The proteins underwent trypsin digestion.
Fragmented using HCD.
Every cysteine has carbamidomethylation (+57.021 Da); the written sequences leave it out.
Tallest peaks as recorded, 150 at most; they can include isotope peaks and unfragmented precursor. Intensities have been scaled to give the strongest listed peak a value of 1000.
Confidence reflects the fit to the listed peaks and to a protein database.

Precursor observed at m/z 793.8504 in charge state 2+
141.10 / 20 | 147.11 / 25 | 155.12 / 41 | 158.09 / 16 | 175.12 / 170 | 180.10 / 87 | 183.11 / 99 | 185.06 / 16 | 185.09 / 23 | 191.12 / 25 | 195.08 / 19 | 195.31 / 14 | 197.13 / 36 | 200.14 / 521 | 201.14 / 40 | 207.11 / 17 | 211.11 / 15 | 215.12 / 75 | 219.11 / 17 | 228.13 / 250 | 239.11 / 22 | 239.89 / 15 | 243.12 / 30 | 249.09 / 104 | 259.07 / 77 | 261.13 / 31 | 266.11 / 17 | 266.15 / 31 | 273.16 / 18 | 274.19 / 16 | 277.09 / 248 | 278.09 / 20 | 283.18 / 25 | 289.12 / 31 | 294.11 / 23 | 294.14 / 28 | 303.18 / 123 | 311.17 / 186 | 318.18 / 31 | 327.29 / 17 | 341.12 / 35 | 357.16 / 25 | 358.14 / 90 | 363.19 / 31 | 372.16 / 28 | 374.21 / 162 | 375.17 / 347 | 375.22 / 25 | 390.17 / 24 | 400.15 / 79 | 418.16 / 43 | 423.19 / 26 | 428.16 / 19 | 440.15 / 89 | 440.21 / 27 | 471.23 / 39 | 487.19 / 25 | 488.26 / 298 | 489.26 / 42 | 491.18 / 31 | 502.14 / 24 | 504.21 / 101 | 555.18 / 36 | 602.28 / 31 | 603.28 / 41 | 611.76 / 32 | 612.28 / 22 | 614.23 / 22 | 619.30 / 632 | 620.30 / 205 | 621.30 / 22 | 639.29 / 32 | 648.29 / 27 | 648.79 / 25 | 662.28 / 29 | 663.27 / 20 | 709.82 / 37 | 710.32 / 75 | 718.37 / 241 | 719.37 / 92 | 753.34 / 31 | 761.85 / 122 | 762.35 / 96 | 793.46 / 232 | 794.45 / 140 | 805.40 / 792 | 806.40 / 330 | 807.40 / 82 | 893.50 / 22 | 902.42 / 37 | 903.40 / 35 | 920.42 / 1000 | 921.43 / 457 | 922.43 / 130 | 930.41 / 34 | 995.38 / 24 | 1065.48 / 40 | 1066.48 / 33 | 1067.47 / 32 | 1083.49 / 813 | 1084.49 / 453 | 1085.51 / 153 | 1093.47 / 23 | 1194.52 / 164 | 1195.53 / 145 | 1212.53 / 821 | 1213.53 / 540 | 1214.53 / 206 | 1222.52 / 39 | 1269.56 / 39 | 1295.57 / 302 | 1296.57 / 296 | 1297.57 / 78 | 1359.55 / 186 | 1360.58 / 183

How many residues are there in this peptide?
13 residues in total.

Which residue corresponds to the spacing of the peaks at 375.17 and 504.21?
Observed difference: 129.04. Matching residue: glutamate (E). Residue mass: 129.04.

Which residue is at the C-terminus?
Arginine (R).

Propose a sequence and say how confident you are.
NLM(+15.99)EYDSVMNAQR (high)

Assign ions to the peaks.
175.12 y1; 303.18 y2; 374.21 y3; 488.26 y4; 619.30 y5; 718.37 y6; 805.40 y7; 920.42 y8; 1083.49 y9; 1212.53 y10; 1359.55 y11; 228.13 b2; 375.17 b3; 504.21 b4; 158.09 y1-17; 471.23 y4-17; 602.28 y5-17; 902.42 y8-18; 903.40 y8-17; 1065.48 y9-18; 1194.52 y10-18; 1295.57 y11-64; 211.11 b2-17; 311.17 b3-64; 357.16 b3-18; 358.14 b3-17; 440.21 b4-64; 487.19 b4-17; 603.28 b5-64; 200.14 a2; 761.85 parent-64(2+); 249.09 int M(+15.99)E-28; 259.07 int M(+15.99)E-18; 261.13 int LM(+15.99); 277.09 int M(+15.99)E; 372.16 int LM(+15.99)E-18; 390.17 int LM(+15.99)E; 440.15 int M(+15.99)EY; 555.18 int M(+15.99)EYD; 201.14 a2+i; 278.09 int M(+15.99)E+i; 375.22 y3+i; 489.26 y4+i; 620.30 y5+i; 719.37 y6+i; 762.35 parent-64(2+)+i; 806.40 y7+i; 807.40 y7+2i; 921.43 y8+i; 922.43 y8+2i; 1066.48 y9-18+i; 1084.49 y9+i; 1213.53 y10+i; 1214.53 y10+2i; 1296.57 y11-64+i; 1297.57 y11-64+2i

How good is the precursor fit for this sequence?
The mass error is -0.1 ppm, as the calculated m/z is 793.8505.

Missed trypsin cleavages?
No missed sites.

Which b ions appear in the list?
b2, b3 and b4.

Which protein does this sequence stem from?
Protein translocase subunit SecA (secA, Q6MR29, Bdellovibrio bacteriovorus), residues 631 to 643.